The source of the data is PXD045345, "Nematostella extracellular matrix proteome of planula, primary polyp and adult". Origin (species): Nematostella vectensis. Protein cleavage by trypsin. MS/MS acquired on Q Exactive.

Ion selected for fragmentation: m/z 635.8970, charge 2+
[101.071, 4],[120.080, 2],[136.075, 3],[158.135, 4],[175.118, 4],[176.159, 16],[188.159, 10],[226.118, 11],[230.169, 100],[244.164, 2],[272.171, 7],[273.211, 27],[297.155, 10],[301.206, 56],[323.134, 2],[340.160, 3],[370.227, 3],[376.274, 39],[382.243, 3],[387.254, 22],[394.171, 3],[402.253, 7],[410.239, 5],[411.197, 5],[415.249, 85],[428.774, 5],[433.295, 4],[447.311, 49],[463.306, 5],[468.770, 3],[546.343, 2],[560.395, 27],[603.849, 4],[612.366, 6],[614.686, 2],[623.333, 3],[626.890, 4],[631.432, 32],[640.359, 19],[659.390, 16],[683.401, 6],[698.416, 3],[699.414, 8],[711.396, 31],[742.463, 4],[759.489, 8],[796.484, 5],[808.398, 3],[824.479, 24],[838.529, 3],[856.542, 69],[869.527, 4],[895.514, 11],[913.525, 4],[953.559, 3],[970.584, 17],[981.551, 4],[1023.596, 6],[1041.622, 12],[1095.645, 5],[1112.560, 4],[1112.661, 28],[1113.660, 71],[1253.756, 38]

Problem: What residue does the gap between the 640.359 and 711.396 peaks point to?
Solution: Observed 71.037, residue mass 71.037, matched to alanine (A).

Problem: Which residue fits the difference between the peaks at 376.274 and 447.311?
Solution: Gap: 71.037 | Match: alanine (A) | Residue mass: 71.037

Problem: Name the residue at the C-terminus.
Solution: The residue is lysine (K).

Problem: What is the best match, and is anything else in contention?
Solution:
  [TMT6plex]-ANPQAIAK[TMT6plex] [99%]

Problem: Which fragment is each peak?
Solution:
376.27: y1
447.31: y2
560.40: y3
631.43: y4
759.49: y5
856.54: y6
428.77: y6^2
970.58: y7
301.21: b1
415.25: b2
640.36: b4
711.40: b5
824.48: b6
895.51: b7
742.46: y5-NH3
953.56: y7-NH3
623.33: b4-NH3
273.21: a1
387.25: a2
612.37: a4
683.40: a5
796.48: a6
626.89: parent-H2O^2
226.12: int. PQ
297.16: int. PQA
340.16: int. NPQ
410.24: int. PQAI
411.20: int. NPQA
101.07: Imm-Q
230.17: tag ion

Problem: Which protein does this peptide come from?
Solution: Arginine--tRNA ligase, cytoplasmic (NEMVEDRAFT_v1g229489, A7S644), residues 60 to 67 (other genes whose proteins hold it: 1).

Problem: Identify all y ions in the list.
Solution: y1, y2, y3, y4, y5, y6 and y7.